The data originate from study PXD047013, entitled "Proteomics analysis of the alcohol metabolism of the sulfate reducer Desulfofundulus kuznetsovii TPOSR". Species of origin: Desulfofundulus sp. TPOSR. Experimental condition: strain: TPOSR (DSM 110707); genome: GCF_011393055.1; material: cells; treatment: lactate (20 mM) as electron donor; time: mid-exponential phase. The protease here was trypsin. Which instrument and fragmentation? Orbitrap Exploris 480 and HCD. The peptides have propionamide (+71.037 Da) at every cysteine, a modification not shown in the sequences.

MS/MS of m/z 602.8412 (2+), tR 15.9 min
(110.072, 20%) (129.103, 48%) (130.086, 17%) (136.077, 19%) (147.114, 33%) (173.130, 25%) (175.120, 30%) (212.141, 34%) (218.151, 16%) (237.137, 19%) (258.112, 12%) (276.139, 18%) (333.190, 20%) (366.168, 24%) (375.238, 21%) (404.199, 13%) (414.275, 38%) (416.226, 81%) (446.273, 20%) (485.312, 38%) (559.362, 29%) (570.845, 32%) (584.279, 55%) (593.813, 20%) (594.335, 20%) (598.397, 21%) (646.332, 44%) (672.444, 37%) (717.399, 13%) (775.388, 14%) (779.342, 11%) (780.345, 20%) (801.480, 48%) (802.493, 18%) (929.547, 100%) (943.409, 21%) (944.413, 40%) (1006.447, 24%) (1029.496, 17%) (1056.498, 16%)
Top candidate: M[+15.9949]KQEIIIGTR, probability 0.99
Precursor error: +2.7 ppm | Explained intensity: 39% | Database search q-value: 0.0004 | Protein: Porphobilinogen deaminase (hemC, A0A1M6L738) | Residues: 1-10 | Measured neutral mass: 1203.668 Da
Fragment ions: y8 929.547 | y7 801.480 | b5 646.332 | y6 672.444 | b2-64 212.141 | prec-64^2 570.845 | y1 175.120 | y5 559.362 | y3 333.190 | y4 446.273 | prec-17^2 594.335 | b2 276.139 | b3 404.199